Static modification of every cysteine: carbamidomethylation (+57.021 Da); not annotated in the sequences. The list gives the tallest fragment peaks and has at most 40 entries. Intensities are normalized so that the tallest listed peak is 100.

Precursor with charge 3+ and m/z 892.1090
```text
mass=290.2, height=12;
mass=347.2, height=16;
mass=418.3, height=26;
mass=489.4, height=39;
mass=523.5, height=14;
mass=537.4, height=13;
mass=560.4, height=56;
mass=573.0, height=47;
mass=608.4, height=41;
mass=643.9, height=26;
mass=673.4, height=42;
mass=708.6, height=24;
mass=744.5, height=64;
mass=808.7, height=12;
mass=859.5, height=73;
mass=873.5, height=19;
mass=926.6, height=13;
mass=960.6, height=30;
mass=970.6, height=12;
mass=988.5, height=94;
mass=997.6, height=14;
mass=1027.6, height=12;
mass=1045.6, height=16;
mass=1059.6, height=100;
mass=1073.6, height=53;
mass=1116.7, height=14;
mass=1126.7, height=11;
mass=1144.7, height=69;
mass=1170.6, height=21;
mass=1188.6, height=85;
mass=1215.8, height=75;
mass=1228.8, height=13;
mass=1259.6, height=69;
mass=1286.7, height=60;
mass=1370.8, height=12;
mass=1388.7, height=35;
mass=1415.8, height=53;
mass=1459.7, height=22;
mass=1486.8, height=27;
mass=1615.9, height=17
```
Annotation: 347.2 (y(3)); 418.3 (y(4)); 489.4 (y(5)); 560.4 (y(6)); 673.4 (y(7)); 744.5 (y(8)); 859.5 (y(9)); 988.5 (y(10)); 1059.6 (y(11)); 1188.6 (y(12)); 1259.6 (y(13)); 1388.7 (y(14)); 1459.7 (y(15)); 1228.8 (y(26)²⁺); 873.5 (b(9)); 960.6 (b(10)); 1073.6 (b(11)); 537.4 (b(11)²⁺); 1144.7 (b(12)); 573.0 (b(12)²⁺); 1215.8 (b(13)); 608.4 (b(13)²⁺); 1286.7 (b(14)); 643.9 (b(14)²⁺); 1415.8 (b(15)); 708.6 (b(15)²⁺); 1486.8 (b(16)); 1615.9 (b(17)); 808.7 (b(17)²⁺); 970.6 (y(10)-H2O); 1170.6 (y(12)-H2O); 1126.7 (b(12)-H2O); 1045.6 (a(11)); 1116.7 (a(12)); 290.2 (y(2) or b(3))
Peptide candidates: {"AFAVVGRGDSIAAAEAEAEDALAAAGDR": 0.99}
Mods: none
Chemical formula: C112H180N34O42
Backbone bonds with an ion: 18 of 27
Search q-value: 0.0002
Stretches of unproven order: A1-F2, A3-D9, G26-R28

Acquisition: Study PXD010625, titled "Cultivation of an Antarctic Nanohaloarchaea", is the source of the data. Proteins were digested with trypsin. Instrument | Orbitrap Fusion Lumos. Fragment tolerance: 0.5 m/z.